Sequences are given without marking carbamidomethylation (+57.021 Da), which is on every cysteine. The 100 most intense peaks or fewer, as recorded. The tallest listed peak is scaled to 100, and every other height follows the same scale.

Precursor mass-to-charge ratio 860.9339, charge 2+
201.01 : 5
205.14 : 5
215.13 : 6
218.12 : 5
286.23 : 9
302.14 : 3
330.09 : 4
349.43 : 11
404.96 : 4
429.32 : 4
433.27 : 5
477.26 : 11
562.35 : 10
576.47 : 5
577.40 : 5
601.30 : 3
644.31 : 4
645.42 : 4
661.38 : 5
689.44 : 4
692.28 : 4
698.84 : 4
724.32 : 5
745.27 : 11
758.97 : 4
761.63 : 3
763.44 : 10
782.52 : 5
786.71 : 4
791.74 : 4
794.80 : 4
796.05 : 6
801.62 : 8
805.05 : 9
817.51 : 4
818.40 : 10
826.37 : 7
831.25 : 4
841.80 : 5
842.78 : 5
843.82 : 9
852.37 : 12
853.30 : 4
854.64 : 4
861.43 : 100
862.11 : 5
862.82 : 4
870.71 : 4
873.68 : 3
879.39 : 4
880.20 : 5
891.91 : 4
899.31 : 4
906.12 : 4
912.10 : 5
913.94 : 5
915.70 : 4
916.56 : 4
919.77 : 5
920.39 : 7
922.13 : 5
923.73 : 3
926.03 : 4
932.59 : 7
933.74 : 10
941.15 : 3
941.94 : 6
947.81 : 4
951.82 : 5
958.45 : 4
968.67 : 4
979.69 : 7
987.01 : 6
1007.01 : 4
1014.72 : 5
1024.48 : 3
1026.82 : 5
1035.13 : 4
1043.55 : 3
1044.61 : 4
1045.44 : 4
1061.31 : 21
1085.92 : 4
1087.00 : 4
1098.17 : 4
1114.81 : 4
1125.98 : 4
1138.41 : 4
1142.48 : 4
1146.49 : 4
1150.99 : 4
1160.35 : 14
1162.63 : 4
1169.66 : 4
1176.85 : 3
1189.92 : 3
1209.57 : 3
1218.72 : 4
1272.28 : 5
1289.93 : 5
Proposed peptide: MTAEEVQDQIVKMAK
Probability: 0.99
Chemical formula: C72H125N19O25S2; Calculated monoisotopic mass: 1719.8535 Da; Cleavages seen: 11 of 14; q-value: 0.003; Protein match: Small ribosomal subunit protein uS15 (rps-13, P51404); Precursor neutral mass: 1719.853 Da; Stretches of unproven order: M1-T2, A3-E4, A14-K15
Annotated peaks:
852.37 parent-H2O++
349.43 y3+
745.27 y13++
477.26 y4+
562.35 b5+
286.23 b3-H2O+
932.59 y8+
215.13 b2-H2O+
576.47 y5+
218.12 y2+
433.27 b4+
661.38 b6+
205.14 a2+
689.44 y6+
817.51 y7+

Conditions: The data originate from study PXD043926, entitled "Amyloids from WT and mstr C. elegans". The specimen is from Caenorhabditis elegans. Digestion of the proteins employed trypsin. The fragmentation method was HCD, and the measurements were made on Orbitrap Fusion Lumos. Fragment tolerance: 0.5 m/z.